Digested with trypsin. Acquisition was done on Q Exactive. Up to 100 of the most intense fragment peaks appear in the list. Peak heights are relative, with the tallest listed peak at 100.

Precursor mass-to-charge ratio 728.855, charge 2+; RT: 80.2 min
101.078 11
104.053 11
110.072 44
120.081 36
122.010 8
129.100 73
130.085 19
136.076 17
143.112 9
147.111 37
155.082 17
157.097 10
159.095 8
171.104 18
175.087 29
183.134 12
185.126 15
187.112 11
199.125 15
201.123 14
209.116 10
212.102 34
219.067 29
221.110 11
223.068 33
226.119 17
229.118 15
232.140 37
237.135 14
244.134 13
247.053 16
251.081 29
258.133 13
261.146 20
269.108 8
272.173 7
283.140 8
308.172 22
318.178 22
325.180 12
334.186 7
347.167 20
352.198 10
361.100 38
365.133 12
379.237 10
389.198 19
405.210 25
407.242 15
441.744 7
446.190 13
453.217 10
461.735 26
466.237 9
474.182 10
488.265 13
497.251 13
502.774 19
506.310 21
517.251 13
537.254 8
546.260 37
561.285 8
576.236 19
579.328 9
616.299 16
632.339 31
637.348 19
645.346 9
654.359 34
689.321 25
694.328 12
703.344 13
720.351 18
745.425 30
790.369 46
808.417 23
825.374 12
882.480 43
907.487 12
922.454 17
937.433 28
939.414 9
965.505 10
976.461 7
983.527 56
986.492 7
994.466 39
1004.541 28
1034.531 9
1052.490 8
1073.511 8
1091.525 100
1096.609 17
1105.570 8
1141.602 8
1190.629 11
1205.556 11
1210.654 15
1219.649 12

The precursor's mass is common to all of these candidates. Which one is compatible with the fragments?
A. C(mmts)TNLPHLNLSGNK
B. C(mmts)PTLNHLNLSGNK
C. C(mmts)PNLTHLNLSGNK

Candidate C, C(mmts)PNLTHLNLSGNK.

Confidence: 99%
Peak labels:
110.072 → immonium H
122.010 → a1
130.085 → y1-NH3
147.111 → y1
244.134 → y2-NH3
247.053 → b2
318.178 → y3
334.186 → internal LTH-H2O
352.198 → internal LTH
361.100 → b3
405.210 → y4
441.744 → y8²⁺
446.190 → a4
474.182 → b4
632.339 → y6
645.346 → y12-H2O²⁺
654.359 → y12²⁺
720.351 → precursor-NH3²⁺
745.425 → y7
825.374 → b7
882.480 → y8
939.414 → b8
965.505 → y9-H2O
983.527 → y9
1052.490 → b9
1096.609 → y10
1210.654 → y11
Another precursor seems to contribute: LGHVVMGNNAVSPYQQVIEK/3 at m/z 728.38, with b3 308.172, b4 407.242, b5 506.310, b6 637.348, b8 808.417, y7 907.487, b9 922.454, y8 1004.541